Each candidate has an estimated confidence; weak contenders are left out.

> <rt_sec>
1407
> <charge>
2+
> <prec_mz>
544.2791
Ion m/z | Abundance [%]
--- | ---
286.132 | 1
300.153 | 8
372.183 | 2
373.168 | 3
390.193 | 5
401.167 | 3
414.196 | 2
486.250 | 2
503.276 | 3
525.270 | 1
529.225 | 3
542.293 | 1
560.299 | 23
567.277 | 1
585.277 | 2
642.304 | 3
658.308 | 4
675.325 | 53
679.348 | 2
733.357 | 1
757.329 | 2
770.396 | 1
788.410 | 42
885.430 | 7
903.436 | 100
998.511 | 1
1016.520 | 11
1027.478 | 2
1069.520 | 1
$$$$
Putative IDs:
- ALDIDGIQDK - 99%
Modified residues: none; Elemental formula: C46H78N12O18; Calculated mass: 1086.5557 Da; Mass error: -11.1 ppm; Matched intensity: 93%; Bond coverage: 7 of 9; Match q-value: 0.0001; Source protein: peptidylprolyl isomerase (PDIGIT_LOCUS15619, A0A9W4XZF4); Location: 322-331; Species: Periconia digitata; Measured neutral mass: 1086.544 Da
Ions assigned: 300.153 -> b3 | 372.183 -> y3-H2O | 373.168 -> y3-NH3 | 390.193 -> y3 | 414.196 -> int DGIQ | 486.250 -> y4-NH3 | 503.276 -> y4 | 542.293 -> y5-H2O | 560.299 -> y5 | 567.277 -> b6-H2O | 585.277 -> b6 | 658.308 -> y6-NH3 | 675.325 -> y6 | 770.396 -> y7-H2O | 788.410 -> y7 | 885.430 -> y8-H2O | 903.436 -> y8 | 998.511 -> y9-H2O | 1016.520 -> y9

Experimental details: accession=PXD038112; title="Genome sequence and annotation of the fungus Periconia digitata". The sample was sourced from Periconia digitata. Mycelium ground in liquid nitrogen, sequential Tris/NaCl/urea/guanidine extraction, reduction, alkylation, trypsin digestion, C18 cleanup; nanoUHPLC timsTOF Pro PASEF DDA, Aurora C18 column, 57 min gradient. The sample: strain: Y3 (CNCM I-4278); material: mycelium. Proteolysis: trypsin. MS/MS acquired on timsTOF Pro.